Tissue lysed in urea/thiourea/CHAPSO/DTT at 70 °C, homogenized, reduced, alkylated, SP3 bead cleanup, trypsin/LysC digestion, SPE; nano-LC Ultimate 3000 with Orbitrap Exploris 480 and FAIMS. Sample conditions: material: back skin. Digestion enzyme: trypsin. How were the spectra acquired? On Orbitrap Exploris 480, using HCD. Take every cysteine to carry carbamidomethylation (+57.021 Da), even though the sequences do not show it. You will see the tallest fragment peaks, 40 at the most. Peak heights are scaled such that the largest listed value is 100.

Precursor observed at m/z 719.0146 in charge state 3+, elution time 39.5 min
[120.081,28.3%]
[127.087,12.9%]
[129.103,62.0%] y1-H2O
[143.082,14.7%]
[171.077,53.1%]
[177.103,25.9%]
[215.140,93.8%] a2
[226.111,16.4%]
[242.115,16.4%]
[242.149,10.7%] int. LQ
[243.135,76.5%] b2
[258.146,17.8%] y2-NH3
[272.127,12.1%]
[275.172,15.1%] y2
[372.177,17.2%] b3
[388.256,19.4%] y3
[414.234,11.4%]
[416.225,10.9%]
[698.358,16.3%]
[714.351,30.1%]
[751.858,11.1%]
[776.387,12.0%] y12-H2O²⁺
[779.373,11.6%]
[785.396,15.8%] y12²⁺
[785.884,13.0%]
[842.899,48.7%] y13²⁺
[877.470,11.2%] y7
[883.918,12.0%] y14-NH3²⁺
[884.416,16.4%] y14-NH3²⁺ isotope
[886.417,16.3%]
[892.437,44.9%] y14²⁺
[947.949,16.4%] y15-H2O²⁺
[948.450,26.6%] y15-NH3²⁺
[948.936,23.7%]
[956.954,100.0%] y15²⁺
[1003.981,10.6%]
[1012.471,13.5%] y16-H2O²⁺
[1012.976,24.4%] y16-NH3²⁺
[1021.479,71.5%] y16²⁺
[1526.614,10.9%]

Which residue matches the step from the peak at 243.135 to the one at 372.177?
A residue mass of 129.043, that of glutamate (E), matches the observed gap of 129.042.

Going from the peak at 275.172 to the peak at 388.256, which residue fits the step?
The distance between the peaks is 113.084, which fits the residue mass of leucine or isoleucine (L/I), 113.084.

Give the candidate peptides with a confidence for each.
IEEVDEERYDTEMKLQK
Est. probability: 0.99

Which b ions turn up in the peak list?
b2 and b3.

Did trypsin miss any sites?
2 missed, following R8 and K14.

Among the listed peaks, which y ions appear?
y2, y3, y7, y12, y13, y14, y15 and y16.